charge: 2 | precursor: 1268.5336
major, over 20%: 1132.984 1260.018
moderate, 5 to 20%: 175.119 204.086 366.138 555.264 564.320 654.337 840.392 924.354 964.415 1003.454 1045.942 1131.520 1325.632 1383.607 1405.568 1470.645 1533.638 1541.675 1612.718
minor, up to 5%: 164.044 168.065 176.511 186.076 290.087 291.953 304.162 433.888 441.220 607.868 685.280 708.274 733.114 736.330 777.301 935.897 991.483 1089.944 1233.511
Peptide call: AAESSYGEEAASDHQYGEVNHER
Est. probability: 99%
Alternatives: none close
PTMs: none; Chemical formula: C104H150N32O43; Theoretical neutral mass: 2535.0535 Da; Matched intensity: 78%; Backbone bonds with an ion: 16 of 22; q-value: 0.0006; Observed mass: 2535.053 Da; Order taken from the database: A1-E3, D13-H14, G17-E18
Fragment assignments: y1 175.119 | y2 304.162 | y3 441.220 | y4 555.264 | y5 654.337 | b8-H2O 777.301 | y7 840.392 | b9 924.354 | y16++ 935.897 | y17++ 964.415 | y8 1003.454 | y18++ 1045.942 | y9 1131.520 | y20++ 1132.984 | precursor-NH3++ 1260.018 | y11 1383.607 | b14 1405.568 | y12 1470.645 | b15 1533.638 | y13 1541.675 | y14 1612.718

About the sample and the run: Biological source: Arabidopsis thaliana. Affinity purification coupled to mass spectrometry in Arabidopsis cell suspension cultures was used to define the composition of the outer kinetochore KMN complex in plants. DSN1, CSM1 (N- and C-terminal GSrhino fusions) and KNL1 (N-terminal fusion) served as baits, each purified in triplicate. Interactors were filtered against a large control AP-MS dataset of non-related baits. Sample conditions: material: cell suspension culture; extract: GSrhino affinity purification, on-bead digest. The peptides come from proteins digested with trypsin. MS/MS acquired on Q Exactive.